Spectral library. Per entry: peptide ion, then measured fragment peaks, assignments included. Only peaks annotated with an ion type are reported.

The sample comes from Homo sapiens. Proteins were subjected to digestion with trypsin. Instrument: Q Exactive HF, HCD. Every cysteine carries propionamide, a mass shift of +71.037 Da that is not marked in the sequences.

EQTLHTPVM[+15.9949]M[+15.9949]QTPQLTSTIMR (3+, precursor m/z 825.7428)
    mz 175.1191 abund 138 <y(1)>
    mz 197.1291 abund 27 <internal PV>
    mz 215.1387 abund 36 <internal TL>
    mz 226.1185 abund 110 <internal PQ>
    mz 240.0969 abund 33 <b(2)-H2O>
    mz 258.1103 abund 27 <b(2)>
    mz 276.1029 abund 39 <internal M[+15.9949]Q>
    mz 339.2037 abund 34 <internal PQL>
    mz 341.1467 abund 37 <b(3)-H2O>
    mz 423.1378 abund 27 <internal M[+15.9949]M[+15.9949]Q>
    mz 518.2537 abund 26 <b(9)-H2O^2>
    mz 520.2928 abund 32 <y(4)>
    mz 523.7858 abund 136 <y(9)^2>
    mz 591.2812 abund 28 <b(5)-H2O>
    mz 607.3225 abund 65 <y(5)>
    mz 609.2983 abund 69 <b(5)>
    mz 692.3354 abund 86 <b(6)-H2O>
    mz 708.3696 abund 203 <y(6)>
    mz 710.3498 abund 135 <b(6)>
    mz 715.3187 abund 35 <b(12)^2>
    mz 755.3499 abund 28 <b(13)-NH3^2>
    mz 807.4130 abund 34 <b(7)>
    mz 821.4570 abund 200 <y(7)>
    mz 888.4550 abund 91 <b(8)-H2O>
    mz 906.4755 abund 92 <b(8)>
    mz 949.5070 abund 104 <y(8)>
    mz 989.5079 abund 55 <b(9)-CH4SO>
    mz 1028.5535 abund 29 <y(9)-H2O>
    mz 1029.5432 abund 41 <y(9)-NH3>
    mz 1035.4923 abund 81 <b(9)-H2O>
    mz 1046.5671 abund 999 <y(9)>
    mz 1053.5135 abund 72 <b(9)>
    mz 1136.5455 abund 30 <b(10)-CH4SO>
    mz 1147.6160 abund 140 <y(10)>
    mz 1200.5554 abund 37 <b(10)>
    mz 1258.6353 abund 31 <y(11)-NH3>
    mz 1411.6569 abund 26 <b(12)-H2O>
    mz 1412.6643 abund 36 <b(12)-H2O iso1>
    mz 1429.6628 abund 44 <b(12)>
Confidence in the match: almost certain